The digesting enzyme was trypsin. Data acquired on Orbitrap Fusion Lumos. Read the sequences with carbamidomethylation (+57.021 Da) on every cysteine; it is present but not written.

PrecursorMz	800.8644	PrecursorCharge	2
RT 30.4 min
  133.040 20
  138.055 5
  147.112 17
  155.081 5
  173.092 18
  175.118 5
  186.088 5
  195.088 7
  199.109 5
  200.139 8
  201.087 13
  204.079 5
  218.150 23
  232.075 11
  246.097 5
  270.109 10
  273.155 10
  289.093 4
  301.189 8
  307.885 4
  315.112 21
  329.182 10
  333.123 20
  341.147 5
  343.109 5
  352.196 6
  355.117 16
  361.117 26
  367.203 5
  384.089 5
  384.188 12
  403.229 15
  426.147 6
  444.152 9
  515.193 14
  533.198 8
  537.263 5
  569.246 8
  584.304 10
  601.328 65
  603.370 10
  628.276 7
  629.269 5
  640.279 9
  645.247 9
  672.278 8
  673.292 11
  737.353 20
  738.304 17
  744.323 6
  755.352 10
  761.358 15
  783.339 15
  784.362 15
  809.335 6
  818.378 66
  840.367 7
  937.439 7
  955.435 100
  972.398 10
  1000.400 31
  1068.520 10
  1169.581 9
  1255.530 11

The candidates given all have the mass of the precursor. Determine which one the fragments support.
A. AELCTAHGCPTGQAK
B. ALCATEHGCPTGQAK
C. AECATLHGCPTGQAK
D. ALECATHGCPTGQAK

Which one? C, AECATLHGCPTGQAK.

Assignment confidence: 99%
Fragment assignments:
- 147.112: y1+
- 173.092: a2+
- 186.088: internal GQ
- 195.088: internal HG
- 199.109: internal PT
- 200.139: y2-H2O+
- 201.087: b2+
- 204.079: internal CA-CO
- 218.150: y2+
- 232.075: internal CA
- 315.112: internal GCP
- 329.182: y3-NH3+
- 333.123: a3+
- 343.109: b3-H2O+
- 352.196: internal TLH
- 355.117: internal HGC
- 361.117: b3+
- 384.188: internal PTGQ
- 403.229: y4+
- 515.193: b5-H2O+
- 533.198: b5+
- 584.304: y6-NH3+
- 601.328: y6+
- 628.276: b6-H2O+
- 744.323: y7-NH3+
- 755.352: a7+
- 761.358: y7+
- 783.339: b7+
- 818.378: y8+
- 840.367: b8+
- 937.439: y9-H2O+
- 955.435: y9+
- 972.398: a9+
- 1000.400: b9+
- 1068.520: y10+
- 1169.581: y11+
- 1255.530: b12+